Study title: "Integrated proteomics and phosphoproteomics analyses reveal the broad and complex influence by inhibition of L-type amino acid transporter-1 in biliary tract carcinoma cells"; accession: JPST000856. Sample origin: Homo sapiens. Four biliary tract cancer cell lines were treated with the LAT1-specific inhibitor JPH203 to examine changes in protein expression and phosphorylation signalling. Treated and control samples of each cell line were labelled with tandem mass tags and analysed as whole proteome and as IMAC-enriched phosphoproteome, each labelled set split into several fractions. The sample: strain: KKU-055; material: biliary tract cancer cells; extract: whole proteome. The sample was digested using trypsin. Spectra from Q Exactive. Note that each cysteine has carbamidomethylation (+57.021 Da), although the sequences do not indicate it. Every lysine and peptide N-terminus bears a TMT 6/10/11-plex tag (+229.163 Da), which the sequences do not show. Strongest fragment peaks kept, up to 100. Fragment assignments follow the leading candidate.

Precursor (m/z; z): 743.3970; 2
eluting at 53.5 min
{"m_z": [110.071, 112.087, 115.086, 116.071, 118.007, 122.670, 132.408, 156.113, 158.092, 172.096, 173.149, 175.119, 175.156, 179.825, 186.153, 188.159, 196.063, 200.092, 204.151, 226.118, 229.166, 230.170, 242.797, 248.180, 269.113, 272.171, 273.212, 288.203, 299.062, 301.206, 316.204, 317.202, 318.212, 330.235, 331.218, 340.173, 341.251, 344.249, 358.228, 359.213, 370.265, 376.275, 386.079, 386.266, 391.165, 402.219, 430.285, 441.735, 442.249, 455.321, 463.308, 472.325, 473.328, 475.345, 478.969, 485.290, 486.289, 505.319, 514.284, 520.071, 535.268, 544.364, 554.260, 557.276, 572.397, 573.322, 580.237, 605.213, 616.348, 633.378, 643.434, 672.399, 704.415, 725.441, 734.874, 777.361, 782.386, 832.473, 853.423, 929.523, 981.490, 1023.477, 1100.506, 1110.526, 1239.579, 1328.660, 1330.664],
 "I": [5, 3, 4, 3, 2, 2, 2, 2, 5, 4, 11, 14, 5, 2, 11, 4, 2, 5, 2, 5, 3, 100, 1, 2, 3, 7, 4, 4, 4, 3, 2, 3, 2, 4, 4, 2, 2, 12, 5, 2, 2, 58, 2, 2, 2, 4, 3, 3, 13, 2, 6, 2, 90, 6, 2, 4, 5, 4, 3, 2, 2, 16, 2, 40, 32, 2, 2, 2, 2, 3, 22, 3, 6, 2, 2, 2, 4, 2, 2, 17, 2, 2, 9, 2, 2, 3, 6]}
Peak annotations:
230.170 intact tag
376.275 y1
557.276 b3
929.523 y6
442.249 b2
704.415 y4
505.319 y2
782.386 b5
633.378 y3
1110.526 b8
832.473 y5
981.490 b7
853.423 b6
616.348 y3-NH3
554.260 int PQAQE
Possible identities:
* PDDPQAQEK	strong, 90%
PTMs: only the fixed ones
Molecular formula: C58[13C]8H106N14[15N]2O22
Theoretical neutral mass: 1484.7877 Da
Intensity explained: 39%
Neutral mass: 1484.779 Da
Specificity: one end was not made by the enzyme
Residues the ladder does not order: P1-D2